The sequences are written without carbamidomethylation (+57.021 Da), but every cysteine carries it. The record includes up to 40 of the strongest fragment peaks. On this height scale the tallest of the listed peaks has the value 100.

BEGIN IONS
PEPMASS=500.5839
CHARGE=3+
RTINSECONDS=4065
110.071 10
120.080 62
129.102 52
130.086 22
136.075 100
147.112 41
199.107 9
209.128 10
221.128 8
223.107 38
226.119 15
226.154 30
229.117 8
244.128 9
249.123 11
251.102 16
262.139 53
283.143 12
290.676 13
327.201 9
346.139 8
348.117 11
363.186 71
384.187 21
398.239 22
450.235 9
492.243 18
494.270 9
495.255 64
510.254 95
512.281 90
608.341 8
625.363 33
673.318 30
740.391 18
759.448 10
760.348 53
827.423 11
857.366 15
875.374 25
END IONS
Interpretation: KPTANLDSYFTDK 99%
Modifications: none
Molecular formula: C67H102N16O23
Calculated mass: 1498.7304 Da
Mass error: -0.3 ppm
Intensity explained: 92%
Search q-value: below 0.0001
Measured neutral mass: 1498.730 Da
Peak annotations:
mz,ion
120.080,Imm-F
129.102,y1-H2O
130.086,y1-NH3
136.075,Imm-Y
147.112,y1
199.107,int(PT)
209.128,b2-NH3
221.128,int(FT-CO)
223.107,int(SY-CO)
226.154,b2
229.117,int(LD)
244.128,y2-H2O
249.123,int(FT)
251.102,int(SY)
262.139,y2
327.201,b3
363.186,y3
384.187,int(PTAN)
398.239,b4
492.243,y4-H2O
494.270,b5-H2O
495.255,b5-NH3
510.254,y4
512.281,b5
608.341,b6-NH3
625.363,b6
673.318,y5
740.391,b7
760.348,y6
827.423,b8
857.366,y7-H2O
875.374,y7

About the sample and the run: The sample is from Mytilus edulis. Sample conditions: material: digestive gland mitochondria; extract: phosphoprotein enrichment; treatment: hypoxia-reoxygenation (10 min anoxia, 15 min reoxygenation). The digest was prepared with trypsin. For these measurements the instrument was Q Exactive.